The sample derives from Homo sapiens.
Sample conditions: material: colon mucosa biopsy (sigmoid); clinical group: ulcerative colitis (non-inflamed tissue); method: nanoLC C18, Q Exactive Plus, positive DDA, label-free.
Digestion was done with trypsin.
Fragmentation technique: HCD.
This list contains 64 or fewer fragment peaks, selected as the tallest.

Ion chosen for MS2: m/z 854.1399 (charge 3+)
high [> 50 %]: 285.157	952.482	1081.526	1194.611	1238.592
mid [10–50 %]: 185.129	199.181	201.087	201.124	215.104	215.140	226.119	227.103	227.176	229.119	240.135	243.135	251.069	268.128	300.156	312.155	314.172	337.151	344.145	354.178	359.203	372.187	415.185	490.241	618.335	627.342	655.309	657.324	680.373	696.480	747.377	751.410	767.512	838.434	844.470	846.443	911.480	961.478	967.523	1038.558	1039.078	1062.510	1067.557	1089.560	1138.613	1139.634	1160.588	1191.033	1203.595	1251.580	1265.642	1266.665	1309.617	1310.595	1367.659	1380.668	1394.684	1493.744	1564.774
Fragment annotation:
b3-17	268.13
b3	285.16
internal DVE	344.15
b4-18	354.18
b4	372.19
y4	490.24
y5	618.34
b7	627.34
y12^2	655.31
y6	747.38
y16-17^2	838.43
y7	846.44
y8	961.48
y18^2	967.52
y20^2	1038.56
y22^2	1138.61
y11	1238.59
y12	1309.62
y13	1380.67
y14	1493.74
y15	1564.77
Peptide call: NGLSLAALKKALAAGGYDVEKNNSR (fairly high)
Elemental formula: C110H186N34O36; Monoisotopic mass: 2559.3769 Da; Precursor mass error: +8.2 ppm; From protein: Histone H1.5 (H1-5, P16401); Order taken from the database: N1-L3, L8-K10, G15-Y17, N22-R25